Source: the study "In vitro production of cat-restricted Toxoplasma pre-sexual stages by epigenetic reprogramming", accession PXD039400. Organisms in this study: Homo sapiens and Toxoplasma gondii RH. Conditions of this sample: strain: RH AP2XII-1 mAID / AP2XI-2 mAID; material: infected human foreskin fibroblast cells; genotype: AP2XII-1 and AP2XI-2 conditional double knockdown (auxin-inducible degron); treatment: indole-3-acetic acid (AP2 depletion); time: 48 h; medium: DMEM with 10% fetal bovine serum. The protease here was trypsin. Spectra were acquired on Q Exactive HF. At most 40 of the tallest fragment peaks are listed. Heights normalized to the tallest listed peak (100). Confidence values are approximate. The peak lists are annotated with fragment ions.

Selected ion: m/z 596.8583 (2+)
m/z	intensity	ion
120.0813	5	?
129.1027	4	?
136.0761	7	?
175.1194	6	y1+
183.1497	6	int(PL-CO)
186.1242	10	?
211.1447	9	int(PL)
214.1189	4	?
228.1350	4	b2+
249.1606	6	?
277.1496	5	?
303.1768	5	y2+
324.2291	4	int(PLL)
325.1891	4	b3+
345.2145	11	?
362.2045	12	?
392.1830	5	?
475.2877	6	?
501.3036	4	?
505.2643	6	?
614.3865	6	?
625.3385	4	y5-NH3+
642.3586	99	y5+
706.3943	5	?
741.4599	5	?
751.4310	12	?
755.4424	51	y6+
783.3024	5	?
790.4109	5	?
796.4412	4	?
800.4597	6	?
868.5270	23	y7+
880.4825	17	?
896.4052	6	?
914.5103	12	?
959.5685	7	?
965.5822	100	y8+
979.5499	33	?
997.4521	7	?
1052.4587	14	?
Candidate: INPLLPLEQR [0.99]
Molecular formula: C54H93N15O15
Backbone bonds with an ion: 6 of 9
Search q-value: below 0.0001
Source protein: GDA1/CD39 (Nucleoside phosphatase) family protein (BN1205_028470, B6KRK4)
Position in protein: 604-613
Organism: Toxoplasma gondii
Stretches of unproven order: I1-N2, P6-E8